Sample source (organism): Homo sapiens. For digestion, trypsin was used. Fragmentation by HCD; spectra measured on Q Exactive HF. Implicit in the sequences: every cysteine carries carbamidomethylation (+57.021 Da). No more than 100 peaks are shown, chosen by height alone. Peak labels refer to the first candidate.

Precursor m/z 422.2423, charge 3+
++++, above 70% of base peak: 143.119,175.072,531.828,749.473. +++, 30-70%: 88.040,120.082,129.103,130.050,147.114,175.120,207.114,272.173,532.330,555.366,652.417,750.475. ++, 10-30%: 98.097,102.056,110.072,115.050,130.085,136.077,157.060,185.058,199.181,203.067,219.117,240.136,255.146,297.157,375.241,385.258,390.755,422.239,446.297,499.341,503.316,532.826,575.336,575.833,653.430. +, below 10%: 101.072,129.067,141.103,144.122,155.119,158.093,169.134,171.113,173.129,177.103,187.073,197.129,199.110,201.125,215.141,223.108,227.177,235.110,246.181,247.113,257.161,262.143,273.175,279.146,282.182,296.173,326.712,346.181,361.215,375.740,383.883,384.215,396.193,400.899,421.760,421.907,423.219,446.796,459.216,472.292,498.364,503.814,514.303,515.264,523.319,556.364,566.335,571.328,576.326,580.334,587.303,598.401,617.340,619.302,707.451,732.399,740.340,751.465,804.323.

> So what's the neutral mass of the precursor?
1263.705 Da, which is the difference m/z − 1.00728 multiplied by 3.

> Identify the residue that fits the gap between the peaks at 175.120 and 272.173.
Peak-to-peak difference 97.053; matches proline (P), residue mass 97.053.

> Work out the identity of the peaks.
{"88.040": "a1", "143.119": "GL-CO internal", "144.122": "GL-CO internal 13C", "158.093": "y1-NH3", "171.113": "GL internal", "175.072": "a2", "175.120": "y1", "185.058": "b2-H2O", "199.181": "LL-CO internal", "203.067": "b2", "227.177": "LL internal", "255.146": "y2-NH3", "257.161": "NK(me) internal", "272.173": "y2", "273.175": "y2 13C", "326.712": "y6 2+", "375.241": "y7 2+", "375.740": "y7 2+ 13C", "385.258": "y3", "422.239": "parent 3+", "446.297": "y8 2+", "446.796": "y8 2+ 13C", "503.316": "y9 2+", "503.814": "y9 2+ 13C", "523.319": "y10-NH3 2+", "531.828": "y10 2+", "532.330": "y10 2+ 13C", "555.366": "y5", "566.335": "y11-H2O 2+", "652.417": "y6", "749.473": "y7", "750.475": "y7 13C"}

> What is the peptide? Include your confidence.
DSGNK(me)PPGLLPR (high, 90%)

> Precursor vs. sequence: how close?
Against the calculated m/z of 422.2385, the error is +9.1 ppm.

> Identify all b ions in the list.
b2.

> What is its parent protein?
Glutathione S-transferase kappa 1 (GSTK1, Q9Y2Q3), residues 50 to 61.

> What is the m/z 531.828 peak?
The ion observed at m/z 531.828 is y10 2+. It represents the last 10 residues (GNKPPGLLPR), charge 2+.